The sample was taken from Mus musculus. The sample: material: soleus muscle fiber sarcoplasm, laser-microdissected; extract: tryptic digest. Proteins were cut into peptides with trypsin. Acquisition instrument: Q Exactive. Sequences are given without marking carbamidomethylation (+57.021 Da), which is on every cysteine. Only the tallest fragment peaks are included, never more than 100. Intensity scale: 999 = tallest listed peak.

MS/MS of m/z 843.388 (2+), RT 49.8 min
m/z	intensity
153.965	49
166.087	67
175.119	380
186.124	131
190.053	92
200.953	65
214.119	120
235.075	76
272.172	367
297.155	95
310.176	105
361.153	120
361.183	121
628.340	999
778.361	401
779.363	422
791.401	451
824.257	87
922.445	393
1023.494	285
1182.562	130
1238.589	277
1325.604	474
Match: NVM(+15.99)SGGTTMYPGIADR [0.99]
Cleavages seen: 9 of 15; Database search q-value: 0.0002; Protein: Actin, alpha skeletal muscle (Acta1, P68134); Protein positions: 299-314; Taxon: Mus musculus; Neutral mass: 1684.761 Da; Peptide ends: one end was not made by the enzyme
Peaks accounted for:
175.119: y1
186.124: a2
214.119: b2
235.075: internal M(+15.99)S
297.155: b3-CH4SO
361.153: b3
361.183: y3
628.340: y6
791.401: y7
922.445: y8
1023.494: y9
1238.589: y12